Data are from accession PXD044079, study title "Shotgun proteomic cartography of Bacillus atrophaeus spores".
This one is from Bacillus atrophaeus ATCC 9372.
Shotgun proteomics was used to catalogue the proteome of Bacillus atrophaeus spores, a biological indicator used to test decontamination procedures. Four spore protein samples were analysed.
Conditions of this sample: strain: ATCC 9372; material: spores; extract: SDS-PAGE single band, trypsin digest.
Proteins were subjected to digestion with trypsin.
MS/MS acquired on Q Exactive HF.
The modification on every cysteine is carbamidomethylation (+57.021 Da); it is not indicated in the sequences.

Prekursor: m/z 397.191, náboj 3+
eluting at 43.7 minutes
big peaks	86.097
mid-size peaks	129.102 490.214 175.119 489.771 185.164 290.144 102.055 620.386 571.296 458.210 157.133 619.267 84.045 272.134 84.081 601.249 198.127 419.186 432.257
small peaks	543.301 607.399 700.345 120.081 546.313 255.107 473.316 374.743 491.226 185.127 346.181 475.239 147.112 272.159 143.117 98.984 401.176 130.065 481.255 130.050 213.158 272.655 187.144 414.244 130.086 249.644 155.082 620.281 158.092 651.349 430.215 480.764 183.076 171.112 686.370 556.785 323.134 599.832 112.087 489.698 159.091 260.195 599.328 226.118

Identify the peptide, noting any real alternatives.
1. DRWIEAEDR: high, 99%

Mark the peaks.
m/z 175.12: y1
m/z 290.14: y2
m/z 419.19: y3
m/z 619.27: y5
m/z 272.13: b2
m/z 458.21: b3
m/z 571.30: b4
m/z 700.35: b5
m/z 158.09: y1-NH3
m/z 401.18: y3-H2O
m/z 601.25: y5-H2O
m/z 255.11: b2-NH3
m/z 430.22: a3
m/z 543.30: a4
m/z 84.05: imm(E-H2O)
m/z 86.10: imm(L/I)
m/z 102.06: imm(E)
m/z 112.09: imm(R-NH3)
m/z 159.09: imm(W)

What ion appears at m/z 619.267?
You are looking at y5 at m/z 619.267, which corresponds to the last 5 residues (EAEDR), charge 1+.

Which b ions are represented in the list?
b2, b3, b4 and b5.

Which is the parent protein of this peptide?
Oligoendopeptidase F (BATR1942_14395, A0ABN3ZHZ2), residues 340 to 348.

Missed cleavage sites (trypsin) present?
The count is 1, after R2.